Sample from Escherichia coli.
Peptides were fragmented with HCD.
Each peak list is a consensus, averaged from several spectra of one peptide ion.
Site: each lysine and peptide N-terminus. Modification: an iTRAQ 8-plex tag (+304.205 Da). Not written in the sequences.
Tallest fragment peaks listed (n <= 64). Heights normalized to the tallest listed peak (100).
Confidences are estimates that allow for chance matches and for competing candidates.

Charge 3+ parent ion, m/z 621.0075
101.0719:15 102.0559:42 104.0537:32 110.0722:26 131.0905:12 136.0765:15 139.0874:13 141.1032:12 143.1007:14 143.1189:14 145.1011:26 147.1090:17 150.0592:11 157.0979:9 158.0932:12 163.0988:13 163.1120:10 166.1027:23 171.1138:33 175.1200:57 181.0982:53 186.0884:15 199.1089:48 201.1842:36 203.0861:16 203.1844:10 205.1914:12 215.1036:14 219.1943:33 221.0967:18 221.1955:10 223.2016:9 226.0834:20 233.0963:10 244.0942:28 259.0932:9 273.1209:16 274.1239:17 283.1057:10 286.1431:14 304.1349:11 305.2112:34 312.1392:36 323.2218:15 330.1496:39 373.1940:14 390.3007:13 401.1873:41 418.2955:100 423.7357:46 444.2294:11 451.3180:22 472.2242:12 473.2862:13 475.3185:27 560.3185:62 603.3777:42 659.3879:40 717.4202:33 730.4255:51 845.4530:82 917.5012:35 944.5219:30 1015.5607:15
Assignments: y1 +R = 175.1200, y4 +NAI = 473.2862, y5 +S = 560.3185, y6 +V = 659.3879, y7 +A = 730.4255, y8 +D = 845.4530, y9 +V = 944.5219, y10 +A = 1015.5607, b1 +I = 418.2955, b2 +G = 475.3185, b3 +Q = 603.3777, b4 +N = 717.4202, b6 +EA = 917.5012, y1-NH3 = 158.0932, a1 = 390.3007, internal-SNA = 273.1209, internal-AVD = 286.1431, immonium Q = 101.0719, immonium E = 102.0559, tag ion = 305.2112
Best hit: IGQNEAVDAVSNAIR (very high, 99%)
PTMs: only the fixed ones | Formula: C71[13C]7H133N24[15N]O27 | Protein match: Chaperone protein ClpB (clpB, P63284) | Protein positions: 571-585